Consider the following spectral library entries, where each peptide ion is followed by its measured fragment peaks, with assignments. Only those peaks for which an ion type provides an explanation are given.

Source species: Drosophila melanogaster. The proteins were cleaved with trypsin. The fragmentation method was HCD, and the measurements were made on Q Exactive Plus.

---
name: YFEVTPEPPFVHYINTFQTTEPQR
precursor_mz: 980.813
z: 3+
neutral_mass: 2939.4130
mzs: [227.103, 229.118, 277.118, 283.144, 311.139, 312.156, 330.166, 376.187, 400.231, 412.187, 440.182, 441.249, 477.235, 511.256, 539.251, 612.303, 622.288, 640.298, 667.345, 731.369, 859.422, 1006.496, 1029.510, 1038.022, 1093.538, 1094.037, 1102.538, 1107.541, 1142.562, 1151.070, 1192.583, 1193.087, 1201.593, 1221.586, 1251.128, 1306.647, 1315.650, 1334.670, 1497.733, 1634.795]
intensities: [61, 43, 119, 469, 425, 52, 46, 92, 99, 53, 485, 43, 33, 79, 132, 65, 90, 165, 54, 54, 61, 53, 42, 998, 35, 63, 37, 43, 44, 1000, 33, 55, 482, 85, 140, 37, 135, 68, 66, 130]
label: ["internal PE", "internal EV", "internal FE", "a2", "b2", "internal EVT-H2O", "internal EVT", "internal FEV", "y3", "a3", "b3", "internal PPFV", "internal FEVT", "a4", "b4", "a5", "b5-H2O", "b5", "internal PEPPFV", "y6", "y7", "y8", "y17-NH3^2", "y17^2", "y18-H2O^2", "y18-NH3^2", "y18^2", "y9", "y19-NH3^2", "y19^2", "y20-H2O^2", "y20-NH3^2", "y20^2", "y10", "y21^2", "b11", "y22^2", "y11", "y12", "y13"]
Est. probability: 0.99

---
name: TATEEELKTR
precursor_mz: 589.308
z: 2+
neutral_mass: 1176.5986
mzs: [84.045, 86.097, 145.097, 173.092, 175.119, 203.103, 213.087, 231.098, 256.129, 274.140, 276.167, 360.140, 385.172, 388.219, 404.262, 443.736, 452.742, 489.183, 494.260, 503.265, 514.215, 517.347, 529.778, 532.226, 538.784, 580.302, 646.389, 775.431, 904.474, 1005.522]
intensities: [39, 61, 583, 593, 99, 43, 62, 114, 62, 85, 160, 53, 74, 64, 130, 62, 79, 38, 189, 1000, 47, 168, 71, 50, 253, 635, 219, 356, 259, 450]
label: ["Imm-E-H2O", "Imm-L/I", "a2", "b2", "y1", "internal TE-CO", "internal TE-H2O", "internal TE", "b3-H2O", "b3", "y2", "internal TEE", "b4-H2O", "y6^2", "y3", "y7-H2O^2", "y7^2", "internal TEEE", "y8-H2O^2", "y8^2", "b5-H2O", "y4", "y9-H2O^2", "b5", "y9^2", "parent-H2O^2", "y5", "y6", "y7", "y8"]
Est. probability: 0.99

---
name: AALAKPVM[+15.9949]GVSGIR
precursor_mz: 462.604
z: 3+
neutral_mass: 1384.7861
mzs: [115.087, 143.082, 175.119, 256.165, 288.203, 432.257, 466.256, 530.303, 565.822, 588.347, 622.364, 657.883, 735.383, 867.505, 931.504]
intensities: [1000, 692, 191, 187, 220, 658, 791, 579, 552, 414, 726, 184, 147, 426, 774]
label: ["a2", "b2", "y1", "b3", "y2", "y4", "y9^2", "y10^2", "y11^2", "y6", "y12^2", "y13^2", "y7", "y9-CH4SO", "y9"]
Est. probability: 0.99

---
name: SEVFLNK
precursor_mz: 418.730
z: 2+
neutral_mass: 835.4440
mzs: [60.045, 72.082, 84.045, 84.082, 86.097, 87.056, 102.055, 120.081, 129.103, 130.087, 147.113, 189.087, 201.124, 217.082, 219.150, 229.119, 244.129, 247.144, 261.156, 316.150, 374.240, 521.309, 620.377]
intensities: [310, 704, 76, 317, 991, 110, 140, 827, 586, 122, 315, 1000, 165, 977, 95, 87, 83, 123, 372, 91, 186, 321, 334]
label: ["a1", "Imm-V", "Imm-E-H2O", "Imm-K-NH3", "Imm-L/I", "Imm-N", "Imm-E", "Imm-F", "y1-H2O", "y1-NH3", "y1", "a2", "internal EV-CO", "b2", "internal VF-CO", "internal EV", "y2-NH3", "internal VF", "y2", "b3", "y3", "y4", "y5"]
Est. probability: 0.99